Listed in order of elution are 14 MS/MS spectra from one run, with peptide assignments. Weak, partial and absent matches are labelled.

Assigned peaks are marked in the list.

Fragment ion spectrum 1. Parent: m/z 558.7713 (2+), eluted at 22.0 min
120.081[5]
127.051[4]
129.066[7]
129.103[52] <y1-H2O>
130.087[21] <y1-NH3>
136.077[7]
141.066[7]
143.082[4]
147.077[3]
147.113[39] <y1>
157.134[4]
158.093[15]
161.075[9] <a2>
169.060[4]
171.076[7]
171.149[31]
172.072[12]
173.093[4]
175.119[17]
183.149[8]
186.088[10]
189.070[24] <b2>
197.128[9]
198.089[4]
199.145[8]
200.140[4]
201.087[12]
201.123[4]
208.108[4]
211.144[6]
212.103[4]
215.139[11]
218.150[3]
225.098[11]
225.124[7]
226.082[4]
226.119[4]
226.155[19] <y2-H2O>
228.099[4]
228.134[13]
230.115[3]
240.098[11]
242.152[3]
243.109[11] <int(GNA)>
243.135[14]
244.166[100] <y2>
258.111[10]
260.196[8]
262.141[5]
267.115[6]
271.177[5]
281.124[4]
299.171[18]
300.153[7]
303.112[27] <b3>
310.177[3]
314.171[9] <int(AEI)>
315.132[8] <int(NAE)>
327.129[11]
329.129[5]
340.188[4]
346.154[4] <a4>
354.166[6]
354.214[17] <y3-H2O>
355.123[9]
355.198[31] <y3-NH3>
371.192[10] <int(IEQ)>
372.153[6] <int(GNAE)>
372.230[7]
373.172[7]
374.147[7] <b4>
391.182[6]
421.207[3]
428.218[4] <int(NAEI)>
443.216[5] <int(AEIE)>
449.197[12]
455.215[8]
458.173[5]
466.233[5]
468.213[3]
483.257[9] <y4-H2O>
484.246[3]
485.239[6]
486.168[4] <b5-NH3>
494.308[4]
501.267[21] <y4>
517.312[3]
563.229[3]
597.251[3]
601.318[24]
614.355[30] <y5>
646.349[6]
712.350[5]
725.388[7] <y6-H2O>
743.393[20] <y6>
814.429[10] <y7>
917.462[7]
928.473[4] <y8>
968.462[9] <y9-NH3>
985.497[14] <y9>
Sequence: MGNAEIEQPK
Certainty: 99%
Intensity explained: 51% | Measured neutral mass: 1115.528 Da

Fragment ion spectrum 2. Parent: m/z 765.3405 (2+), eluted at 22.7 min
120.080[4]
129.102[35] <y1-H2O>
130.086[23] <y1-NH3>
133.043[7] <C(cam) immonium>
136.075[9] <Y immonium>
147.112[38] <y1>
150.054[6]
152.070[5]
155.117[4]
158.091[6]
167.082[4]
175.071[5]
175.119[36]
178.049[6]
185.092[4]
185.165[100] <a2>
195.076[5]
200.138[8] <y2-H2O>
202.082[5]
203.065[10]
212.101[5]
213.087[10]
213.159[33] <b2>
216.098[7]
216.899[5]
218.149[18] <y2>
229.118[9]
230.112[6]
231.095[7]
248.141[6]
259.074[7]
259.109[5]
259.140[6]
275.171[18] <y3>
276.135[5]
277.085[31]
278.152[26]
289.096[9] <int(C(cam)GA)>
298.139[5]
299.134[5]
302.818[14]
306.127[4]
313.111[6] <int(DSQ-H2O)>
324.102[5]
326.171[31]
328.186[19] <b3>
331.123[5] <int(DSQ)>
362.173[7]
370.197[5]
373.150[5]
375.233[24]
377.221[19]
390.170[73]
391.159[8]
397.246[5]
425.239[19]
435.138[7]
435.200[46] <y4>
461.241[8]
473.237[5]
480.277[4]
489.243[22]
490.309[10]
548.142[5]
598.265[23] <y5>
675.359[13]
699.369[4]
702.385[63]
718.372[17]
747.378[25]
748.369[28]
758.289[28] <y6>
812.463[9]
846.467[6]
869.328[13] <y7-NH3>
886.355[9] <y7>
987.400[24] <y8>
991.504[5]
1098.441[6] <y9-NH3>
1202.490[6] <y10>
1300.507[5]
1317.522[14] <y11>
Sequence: VIDSQTQC(cam)YC(cam)GAK
Certainty: 99%
Intensity explained: 42% | Measured neutral mass: 1528.666 Da

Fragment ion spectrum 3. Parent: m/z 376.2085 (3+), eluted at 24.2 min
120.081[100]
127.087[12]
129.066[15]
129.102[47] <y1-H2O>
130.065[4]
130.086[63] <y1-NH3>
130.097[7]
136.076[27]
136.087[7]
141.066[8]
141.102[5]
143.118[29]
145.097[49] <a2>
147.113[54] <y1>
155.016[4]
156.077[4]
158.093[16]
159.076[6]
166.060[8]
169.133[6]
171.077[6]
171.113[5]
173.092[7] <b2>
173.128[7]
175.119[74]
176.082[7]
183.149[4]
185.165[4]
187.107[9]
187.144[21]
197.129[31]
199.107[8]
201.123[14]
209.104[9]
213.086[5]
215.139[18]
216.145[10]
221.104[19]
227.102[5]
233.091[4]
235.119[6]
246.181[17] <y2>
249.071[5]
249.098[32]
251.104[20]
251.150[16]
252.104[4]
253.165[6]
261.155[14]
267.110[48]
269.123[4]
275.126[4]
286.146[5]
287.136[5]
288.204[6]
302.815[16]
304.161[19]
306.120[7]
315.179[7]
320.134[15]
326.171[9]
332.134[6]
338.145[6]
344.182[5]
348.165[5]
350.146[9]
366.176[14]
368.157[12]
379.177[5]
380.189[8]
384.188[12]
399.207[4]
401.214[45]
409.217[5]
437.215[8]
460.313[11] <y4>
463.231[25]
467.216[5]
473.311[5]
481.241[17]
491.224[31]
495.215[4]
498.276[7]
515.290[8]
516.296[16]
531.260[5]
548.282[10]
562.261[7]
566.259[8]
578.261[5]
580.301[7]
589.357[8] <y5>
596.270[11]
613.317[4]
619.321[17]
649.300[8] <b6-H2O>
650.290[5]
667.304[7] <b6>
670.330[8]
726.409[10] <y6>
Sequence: TADIHETLVK
Certainty: 99%
Intensity explained: 20% | Measured neutral mass: 1125.604 Da

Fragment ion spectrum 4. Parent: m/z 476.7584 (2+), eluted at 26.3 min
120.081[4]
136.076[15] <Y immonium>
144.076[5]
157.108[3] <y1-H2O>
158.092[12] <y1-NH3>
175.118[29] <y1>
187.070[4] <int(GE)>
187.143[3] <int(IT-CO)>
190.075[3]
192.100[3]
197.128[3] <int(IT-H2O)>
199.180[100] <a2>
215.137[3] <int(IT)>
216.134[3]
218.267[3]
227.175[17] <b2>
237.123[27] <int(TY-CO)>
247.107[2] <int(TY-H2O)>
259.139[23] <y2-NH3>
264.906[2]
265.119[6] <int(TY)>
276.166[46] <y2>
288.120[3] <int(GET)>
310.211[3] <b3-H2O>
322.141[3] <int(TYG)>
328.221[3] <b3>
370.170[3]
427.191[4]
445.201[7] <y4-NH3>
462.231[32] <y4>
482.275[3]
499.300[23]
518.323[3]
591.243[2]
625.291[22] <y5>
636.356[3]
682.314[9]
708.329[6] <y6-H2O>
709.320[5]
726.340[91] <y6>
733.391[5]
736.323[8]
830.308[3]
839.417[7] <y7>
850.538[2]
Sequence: LITYGETR
Certainty: 99%
Intensity explained: 83% | Measured neutral mass: 951.502 Da

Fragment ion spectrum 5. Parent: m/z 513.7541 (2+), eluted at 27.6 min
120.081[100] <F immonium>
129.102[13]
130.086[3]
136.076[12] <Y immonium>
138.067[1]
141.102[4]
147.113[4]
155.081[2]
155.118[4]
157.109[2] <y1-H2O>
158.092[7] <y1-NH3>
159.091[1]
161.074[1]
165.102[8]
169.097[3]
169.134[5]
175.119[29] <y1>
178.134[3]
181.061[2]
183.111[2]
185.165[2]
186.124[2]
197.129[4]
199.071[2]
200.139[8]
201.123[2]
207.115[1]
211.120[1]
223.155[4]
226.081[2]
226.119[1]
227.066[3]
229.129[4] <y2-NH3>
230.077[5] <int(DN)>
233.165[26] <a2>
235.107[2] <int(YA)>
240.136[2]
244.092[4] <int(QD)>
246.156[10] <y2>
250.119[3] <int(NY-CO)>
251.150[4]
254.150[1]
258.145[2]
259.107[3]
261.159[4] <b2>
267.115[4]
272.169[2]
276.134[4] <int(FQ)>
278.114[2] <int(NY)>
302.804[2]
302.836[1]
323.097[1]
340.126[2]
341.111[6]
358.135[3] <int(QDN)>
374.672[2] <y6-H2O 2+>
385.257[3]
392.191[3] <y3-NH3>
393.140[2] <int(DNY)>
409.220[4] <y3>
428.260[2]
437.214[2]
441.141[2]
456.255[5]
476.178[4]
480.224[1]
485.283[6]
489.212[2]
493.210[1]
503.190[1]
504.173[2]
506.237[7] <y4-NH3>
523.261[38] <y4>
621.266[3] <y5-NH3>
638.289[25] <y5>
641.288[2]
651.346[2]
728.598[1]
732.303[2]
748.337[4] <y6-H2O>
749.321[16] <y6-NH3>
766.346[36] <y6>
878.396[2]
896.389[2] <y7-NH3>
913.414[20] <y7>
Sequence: IFQDNYAR
Certainty: 99%
Intensity explained: 70% | Measured neutral mass: 1025.494 Da

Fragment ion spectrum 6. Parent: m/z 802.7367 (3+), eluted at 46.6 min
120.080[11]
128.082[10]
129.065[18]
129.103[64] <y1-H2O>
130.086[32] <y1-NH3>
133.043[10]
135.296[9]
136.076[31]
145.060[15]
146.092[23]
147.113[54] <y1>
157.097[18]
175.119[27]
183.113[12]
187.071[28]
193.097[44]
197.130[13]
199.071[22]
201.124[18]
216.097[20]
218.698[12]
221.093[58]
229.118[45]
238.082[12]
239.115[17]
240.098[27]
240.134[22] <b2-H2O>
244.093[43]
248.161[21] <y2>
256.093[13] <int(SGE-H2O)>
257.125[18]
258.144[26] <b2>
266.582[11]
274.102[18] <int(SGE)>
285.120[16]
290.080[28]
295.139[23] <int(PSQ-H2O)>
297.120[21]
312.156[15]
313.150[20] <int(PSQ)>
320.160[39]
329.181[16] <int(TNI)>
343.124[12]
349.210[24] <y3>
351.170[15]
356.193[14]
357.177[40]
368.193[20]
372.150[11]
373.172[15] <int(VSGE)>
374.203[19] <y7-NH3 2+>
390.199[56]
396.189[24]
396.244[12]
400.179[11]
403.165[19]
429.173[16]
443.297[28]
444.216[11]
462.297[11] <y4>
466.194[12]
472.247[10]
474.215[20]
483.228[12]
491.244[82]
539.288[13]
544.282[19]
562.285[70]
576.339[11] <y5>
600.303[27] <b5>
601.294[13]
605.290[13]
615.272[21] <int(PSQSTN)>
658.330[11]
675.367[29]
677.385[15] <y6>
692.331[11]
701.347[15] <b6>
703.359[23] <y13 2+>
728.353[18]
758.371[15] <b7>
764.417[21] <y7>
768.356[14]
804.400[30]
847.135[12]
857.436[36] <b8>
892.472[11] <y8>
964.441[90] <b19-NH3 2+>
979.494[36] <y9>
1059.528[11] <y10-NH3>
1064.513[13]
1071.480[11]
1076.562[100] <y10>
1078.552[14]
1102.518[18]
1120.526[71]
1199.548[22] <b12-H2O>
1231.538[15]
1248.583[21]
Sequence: KENVETGVSGESLPSQSTNITTK
Certainty: 99%
Intensity explained: 35% | Measured neutral mass: 2405.188 Da
Probably co-isolated: LDQQGVC(cam)ELATNEK, 2+, precursor 802.88. Ions: b2 229.12, b3 357.18, y3 390.20, y4 491.24, y5 562.29, y6 675.37, y10 1120.53

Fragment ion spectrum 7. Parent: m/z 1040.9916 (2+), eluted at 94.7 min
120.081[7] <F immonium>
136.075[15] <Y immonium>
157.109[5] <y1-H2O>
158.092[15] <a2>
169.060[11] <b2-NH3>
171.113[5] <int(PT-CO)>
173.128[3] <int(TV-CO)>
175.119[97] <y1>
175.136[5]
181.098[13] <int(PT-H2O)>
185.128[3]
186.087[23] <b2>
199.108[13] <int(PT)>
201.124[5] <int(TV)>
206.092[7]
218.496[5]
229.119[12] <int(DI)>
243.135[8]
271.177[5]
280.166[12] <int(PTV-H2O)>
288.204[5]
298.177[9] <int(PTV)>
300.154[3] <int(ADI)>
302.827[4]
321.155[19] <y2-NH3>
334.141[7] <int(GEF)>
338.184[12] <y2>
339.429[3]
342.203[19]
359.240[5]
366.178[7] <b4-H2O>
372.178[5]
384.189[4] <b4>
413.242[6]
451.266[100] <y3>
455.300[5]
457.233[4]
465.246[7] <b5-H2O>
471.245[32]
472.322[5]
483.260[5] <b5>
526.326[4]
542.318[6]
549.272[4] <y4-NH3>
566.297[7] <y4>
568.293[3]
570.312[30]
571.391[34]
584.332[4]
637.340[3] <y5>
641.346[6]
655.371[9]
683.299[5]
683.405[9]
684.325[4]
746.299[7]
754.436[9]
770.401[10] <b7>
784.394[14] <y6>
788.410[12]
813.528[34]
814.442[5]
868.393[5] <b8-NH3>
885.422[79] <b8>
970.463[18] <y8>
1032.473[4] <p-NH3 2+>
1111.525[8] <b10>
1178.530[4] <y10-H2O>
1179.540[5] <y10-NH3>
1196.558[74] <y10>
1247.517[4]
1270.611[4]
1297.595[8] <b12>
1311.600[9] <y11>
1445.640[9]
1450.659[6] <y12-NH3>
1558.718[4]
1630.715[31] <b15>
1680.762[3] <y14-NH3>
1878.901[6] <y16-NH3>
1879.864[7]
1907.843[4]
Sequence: GQPTVMRDPEGEFADIYR
Certainty: 99%
Intensity explained: 68% | Measured neutral mass: 2079.969 Da

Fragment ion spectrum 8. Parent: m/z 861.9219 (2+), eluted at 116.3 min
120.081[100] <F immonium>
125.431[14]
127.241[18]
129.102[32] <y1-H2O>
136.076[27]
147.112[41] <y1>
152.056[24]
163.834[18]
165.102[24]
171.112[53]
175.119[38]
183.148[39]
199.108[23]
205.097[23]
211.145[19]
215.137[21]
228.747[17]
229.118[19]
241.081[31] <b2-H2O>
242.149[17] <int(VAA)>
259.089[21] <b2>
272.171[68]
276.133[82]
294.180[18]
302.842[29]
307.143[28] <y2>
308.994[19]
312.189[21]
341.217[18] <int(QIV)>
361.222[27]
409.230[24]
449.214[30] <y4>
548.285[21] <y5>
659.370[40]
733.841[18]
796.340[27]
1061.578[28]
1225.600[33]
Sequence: EEFQEGLTQIVAAC(cam)K
Certainty: 90%
Intensity explained: 30% | Measured neutral mass: 1721.829 Da

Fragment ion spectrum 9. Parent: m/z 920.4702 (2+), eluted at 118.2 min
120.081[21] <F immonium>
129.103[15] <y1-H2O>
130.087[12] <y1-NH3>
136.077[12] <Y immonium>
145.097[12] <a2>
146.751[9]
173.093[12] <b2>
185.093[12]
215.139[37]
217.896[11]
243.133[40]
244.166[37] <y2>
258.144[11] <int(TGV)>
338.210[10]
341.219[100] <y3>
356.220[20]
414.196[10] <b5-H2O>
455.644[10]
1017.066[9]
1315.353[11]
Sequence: TATTGVFLGC(cam)SGYALPPK
Certainty: 60%
Also possible: something else - 40%
Measured neutral mass: 1838.926 Da

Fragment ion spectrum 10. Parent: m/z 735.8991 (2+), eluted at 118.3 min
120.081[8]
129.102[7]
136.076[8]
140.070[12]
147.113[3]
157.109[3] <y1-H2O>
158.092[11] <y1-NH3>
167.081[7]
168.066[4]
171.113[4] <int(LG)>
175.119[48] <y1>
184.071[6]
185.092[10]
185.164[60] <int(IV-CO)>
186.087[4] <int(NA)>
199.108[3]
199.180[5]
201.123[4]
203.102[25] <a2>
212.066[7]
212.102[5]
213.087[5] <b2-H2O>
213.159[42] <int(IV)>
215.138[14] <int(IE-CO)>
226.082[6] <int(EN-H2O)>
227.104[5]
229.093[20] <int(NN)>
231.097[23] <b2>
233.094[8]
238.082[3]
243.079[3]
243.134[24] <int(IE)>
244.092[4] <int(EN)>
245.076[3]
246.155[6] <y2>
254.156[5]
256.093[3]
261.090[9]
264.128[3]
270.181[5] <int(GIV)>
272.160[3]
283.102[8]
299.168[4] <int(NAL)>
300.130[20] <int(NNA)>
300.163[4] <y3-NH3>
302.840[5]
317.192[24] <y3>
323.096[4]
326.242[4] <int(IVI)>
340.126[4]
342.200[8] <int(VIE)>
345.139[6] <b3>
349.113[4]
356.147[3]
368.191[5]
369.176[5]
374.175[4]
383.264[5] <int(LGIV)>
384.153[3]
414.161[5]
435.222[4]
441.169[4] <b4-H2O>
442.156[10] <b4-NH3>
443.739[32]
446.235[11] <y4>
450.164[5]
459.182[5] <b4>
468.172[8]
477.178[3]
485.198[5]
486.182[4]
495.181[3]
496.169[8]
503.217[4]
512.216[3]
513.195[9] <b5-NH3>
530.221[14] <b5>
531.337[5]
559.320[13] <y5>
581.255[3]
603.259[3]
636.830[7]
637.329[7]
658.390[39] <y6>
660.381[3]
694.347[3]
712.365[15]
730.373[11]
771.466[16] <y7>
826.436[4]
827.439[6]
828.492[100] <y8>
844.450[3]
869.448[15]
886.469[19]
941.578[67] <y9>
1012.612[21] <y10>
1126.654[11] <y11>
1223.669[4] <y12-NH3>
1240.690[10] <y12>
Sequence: TENNALGIVIEAAR
Certainty: 99%
Intensity explained: 66% | Measured neutral mass: 1469.784 Da

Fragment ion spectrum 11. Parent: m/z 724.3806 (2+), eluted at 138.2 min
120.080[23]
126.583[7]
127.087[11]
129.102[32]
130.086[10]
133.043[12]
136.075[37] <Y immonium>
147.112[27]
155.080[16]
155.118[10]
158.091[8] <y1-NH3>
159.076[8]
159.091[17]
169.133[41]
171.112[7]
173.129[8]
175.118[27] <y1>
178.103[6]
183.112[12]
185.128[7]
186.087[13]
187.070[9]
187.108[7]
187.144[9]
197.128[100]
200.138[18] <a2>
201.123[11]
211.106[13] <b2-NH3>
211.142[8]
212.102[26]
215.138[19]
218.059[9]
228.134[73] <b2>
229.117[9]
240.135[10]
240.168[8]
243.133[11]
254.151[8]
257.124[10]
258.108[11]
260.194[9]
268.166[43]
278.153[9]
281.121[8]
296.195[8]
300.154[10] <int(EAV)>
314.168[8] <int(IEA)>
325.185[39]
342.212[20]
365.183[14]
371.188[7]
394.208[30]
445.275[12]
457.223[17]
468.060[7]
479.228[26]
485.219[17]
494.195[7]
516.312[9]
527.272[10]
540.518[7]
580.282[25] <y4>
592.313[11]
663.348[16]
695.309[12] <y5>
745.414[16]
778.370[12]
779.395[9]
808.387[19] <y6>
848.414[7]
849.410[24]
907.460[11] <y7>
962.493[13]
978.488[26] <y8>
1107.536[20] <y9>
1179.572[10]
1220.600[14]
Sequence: LNIEAVLDNYQR
Certainty: 99%
Intensity explained: 24% | Measured neutral mass: 1446.747 Da

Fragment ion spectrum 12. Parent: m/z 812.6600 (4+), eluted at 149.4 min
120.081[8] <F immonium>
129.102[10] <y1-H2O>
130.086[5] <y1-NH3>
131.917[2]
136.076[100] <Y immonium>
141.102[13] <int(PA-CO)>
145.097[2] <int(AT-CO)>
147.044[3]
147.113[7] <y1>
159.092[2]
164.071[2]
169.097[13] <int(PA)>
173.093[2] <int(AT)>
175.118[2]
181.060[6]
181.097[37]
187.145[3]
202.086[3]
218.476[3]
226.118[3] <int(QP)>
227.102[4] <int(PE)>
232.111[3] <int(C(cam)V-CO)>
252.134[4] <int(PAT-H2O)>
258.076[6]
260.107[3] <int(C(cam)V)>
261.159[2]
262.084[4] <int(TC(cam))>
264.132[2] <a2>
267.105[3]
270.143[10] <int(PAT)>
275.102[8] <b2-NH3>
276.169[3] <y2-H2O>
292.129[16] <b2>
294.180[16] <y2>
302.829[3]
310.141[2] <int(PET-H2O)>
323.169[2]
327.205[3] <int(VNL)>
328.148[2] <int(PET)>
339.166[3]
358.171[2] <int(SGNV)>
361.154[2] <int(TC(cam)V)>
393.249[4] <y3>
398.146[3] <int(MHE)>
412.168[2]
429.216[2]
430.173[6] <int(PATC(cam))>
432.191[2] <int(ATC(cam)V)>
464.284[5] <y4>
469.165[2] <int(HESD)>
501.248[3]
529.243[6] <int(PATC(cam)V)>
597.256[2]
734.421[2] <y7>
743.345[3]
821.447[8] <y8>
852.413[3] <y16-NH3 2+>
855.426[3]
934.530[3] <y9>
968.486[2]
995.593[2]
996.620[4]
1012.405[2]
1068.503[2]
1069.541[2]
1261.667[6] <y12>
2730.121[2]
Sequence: YQPATC(cam)VVNLLMHESDKPETISGNVAVFK
Certainty: 90%
Intensity explained: 73% | Measured neutral mass: 3246.611 Da

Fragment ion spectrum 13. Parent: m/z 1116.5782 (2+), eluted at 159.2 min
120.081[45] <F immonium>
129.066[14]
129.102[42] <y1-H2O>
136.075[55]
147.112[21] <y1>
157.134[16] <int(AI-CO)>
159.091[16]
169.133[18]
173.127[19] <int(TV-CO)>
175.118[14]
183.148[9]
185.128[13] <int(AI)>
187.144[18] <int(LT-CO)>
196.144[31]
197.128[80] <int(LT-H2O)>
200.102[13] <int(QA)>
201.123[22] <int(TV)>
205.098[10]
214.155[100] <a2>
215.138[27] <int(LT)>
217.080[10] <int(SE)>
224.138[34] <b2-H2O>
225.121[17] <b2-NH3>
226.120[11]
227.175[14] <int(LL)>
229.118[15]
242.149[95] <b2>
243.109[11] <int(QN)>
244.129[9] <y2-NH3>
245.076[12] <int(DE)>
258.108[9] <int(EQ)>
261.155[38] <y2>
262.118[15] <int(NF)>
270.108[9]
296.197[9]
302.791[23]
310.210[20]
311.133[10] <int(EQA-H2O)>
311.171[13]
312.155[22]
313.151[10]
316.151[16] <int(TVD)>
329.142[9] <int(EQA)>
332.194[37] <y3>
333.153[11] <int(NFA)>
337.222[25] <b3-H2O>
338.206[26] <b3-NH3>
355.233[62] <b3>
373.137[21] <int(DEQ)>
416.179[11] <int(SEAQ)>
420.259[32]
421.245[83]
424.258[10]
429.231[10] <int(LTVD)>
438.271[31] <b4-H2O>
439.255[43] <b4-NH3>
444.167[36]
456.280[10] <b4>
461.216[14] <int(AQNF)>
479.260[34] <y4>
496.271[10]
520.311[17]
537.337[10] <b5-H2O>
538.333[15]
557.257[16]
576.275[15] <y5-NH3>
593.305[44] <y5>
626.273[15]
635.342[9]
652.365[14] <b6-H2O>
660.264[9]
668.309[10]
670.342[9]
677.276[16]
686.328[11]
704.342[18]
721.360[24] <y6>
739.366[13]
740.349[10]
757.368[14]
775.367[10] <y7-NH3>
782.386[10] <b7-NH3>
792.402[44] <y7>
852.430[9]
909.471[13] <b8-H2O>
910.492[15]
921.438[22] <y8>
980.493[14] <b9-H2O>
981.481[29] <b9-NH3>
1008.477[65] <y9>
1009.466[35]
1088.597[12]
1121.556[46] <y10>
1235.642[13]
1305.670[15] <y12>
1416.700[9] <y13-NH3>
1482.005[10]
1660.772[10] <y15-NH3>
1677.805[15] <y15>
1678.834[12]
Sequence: QLLTVDEQAIISEAQNFANK
Certainty: 99%
Intensity explained: 66% | Measured neutral mass: 2231.142 Da

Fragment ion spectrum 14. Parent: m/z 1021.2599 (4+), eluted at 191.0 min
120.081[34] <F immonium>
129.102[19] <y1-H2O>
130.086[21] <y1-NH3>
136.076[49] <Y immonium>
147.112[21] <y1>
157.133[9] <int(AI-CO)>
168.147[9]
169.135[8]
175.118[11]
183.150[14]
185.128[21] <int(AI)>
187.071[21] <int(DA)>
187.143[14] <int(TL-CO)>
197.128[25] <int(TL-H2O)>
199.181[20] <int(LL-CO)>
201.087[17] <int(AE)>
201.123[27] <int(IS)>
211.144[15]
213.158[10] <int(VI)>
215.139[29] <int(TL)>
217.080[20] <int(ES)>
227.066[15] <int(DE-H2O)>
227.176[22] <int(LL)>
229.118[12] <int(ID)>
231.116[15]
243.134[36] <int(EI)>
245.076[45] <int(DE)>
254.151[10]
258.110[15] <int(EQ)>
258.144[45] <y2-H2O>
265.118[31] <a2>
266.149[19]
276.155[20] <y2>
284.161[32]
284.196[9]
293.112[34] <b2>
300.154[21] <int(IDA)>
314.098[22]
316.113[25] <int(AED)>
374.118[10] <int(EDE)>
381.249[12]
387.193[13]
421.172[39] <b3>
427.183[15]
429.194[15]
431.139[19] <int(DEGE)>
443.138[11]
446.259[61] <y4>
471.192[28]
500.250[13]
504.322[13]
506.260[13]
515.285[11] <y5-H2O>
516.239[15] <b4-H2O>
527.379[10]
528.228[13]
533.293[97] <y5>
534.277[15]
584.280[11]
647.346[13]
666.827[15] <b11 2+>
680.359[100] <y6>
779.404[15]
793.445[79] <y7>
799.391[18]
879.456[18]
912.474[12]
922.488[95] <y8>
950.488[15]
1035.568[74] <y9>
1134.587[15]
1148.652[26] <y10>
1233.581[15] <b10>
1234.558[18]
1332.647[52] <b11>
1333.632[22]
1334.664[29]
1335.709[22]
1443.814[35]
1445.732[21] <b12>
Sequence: YEQIDAIRDEVISTLLAEDESLDEGEIIEIFSGLEK
Certainty: 90%
Intensity explained: 71% | Measured neutral mass: 4081.010 Da

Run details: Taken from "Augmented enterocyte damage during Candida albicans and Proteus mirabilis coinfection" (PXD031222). Organisms in this study: Candida albicans and Proteus mirabilis HI4320. Pellets were bead-beaten in SDS lysis buffer; supernatants were concentrated on C4 SPE. Proteins were reduced, alkylated, acetone-precipitated and digested with trypsin/LysC. Nano-LC on a 50 cm C18 column, positive ESI, Q Exactive HF data-dependent Top15 HCD, label-free. Experimental condition: strain: HI4320; medium: KBM cell culture medium; treatment: none (unconditioned medium); time: 5 h. Cleaved with trypsin. The peptides were measured on Q Exactive HF.